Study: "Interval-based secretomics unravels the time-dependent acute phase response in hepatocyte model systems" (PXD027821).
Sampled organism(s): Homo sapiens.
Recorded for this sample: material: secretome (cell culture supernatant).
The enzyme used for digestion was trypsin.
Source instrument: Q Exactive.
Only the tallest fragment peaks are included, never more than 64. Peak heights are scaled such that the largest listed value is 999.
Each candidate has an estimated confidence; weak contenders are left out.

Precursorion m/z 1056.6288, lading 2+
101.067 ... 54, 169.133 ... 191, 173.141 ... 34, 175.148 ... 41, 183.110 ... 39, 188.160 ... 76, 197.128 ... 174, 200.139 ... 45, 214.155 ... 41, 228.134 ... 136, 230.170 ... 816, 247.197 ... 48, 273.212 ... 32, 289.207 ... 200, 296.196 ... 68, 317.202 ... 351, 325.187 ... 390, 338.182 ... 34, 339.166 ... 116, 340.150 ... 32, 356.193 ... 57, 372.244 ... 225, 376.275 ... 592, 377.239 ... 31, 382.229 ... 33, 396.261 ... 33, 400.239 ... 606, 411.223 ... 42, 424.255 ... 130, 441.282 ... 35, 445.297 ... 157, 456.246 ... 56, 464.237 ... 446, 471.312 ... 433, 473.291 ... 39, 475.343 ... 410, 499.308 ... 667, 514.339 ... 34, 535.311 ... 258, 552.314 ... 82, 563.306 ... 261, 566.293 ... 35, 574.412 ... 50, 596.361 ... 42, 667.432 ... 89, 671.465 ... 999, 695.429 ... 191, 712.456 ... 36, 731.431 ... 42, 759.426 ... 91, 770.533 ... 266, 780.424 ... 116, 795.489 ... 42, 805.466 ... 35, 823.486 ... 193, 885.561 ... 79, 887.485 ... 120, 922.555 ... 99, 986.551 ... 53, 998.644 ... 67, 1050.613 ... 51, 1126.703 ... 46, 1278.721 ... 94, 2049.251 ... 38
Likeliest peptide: [TMT6plex]-SM[Oxidation]VPVQVQLDVPVVK[TMT6plex] (0.99)
PTMs: a TMT 6/10/11-plex tag on the N-terminus, oxidation on M2 and a TMT 6/10/11-plex tag on K15; Intensity explained: 81%; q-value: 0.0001; Protein match: Regulator of chromosome condensation (RCC1, P18754); Location: 162-176; Organism: Homo sapiens; Observed mass: 2111.243 Da; Order not shown by the fragments: P4-V5
Interpreted peaks: y1 (376.28), y2 (475.34), y3 (574.41), y4 (671.47), y5 (770.53), y6 (885.56), y7 (998.64), y8 (1126.70), b1 (317.20), b2 (464.24), b3 (563.31), b5 (759.43), b6 (887.49), b7 (986.55), b2-CH4SO (400.24), b3-CH4SO (499.31), b4-CH4SO (596.36), b5-CH4SO (695.43), b6-CH4SO (823.49), b7-CH4SO (922.56), b8-CH4SO (1050.61), b10-CH4SO (1278.72), a1 (289.21), a3 (535.31), a5 (731.43), internal-VP-CO (169.13), internal-VP (197.13), internal-VQ-CO (200.14), internal-VQ (228.13), internal-VPV (296.20), internal-PVQ (325.19), internal-QVQ (356.19), internal-DVPV (411.22), internal-VPVQ (424.26), internal-VQLD (456.25), internal-PVQVQ (552.31), tag ion (230.17)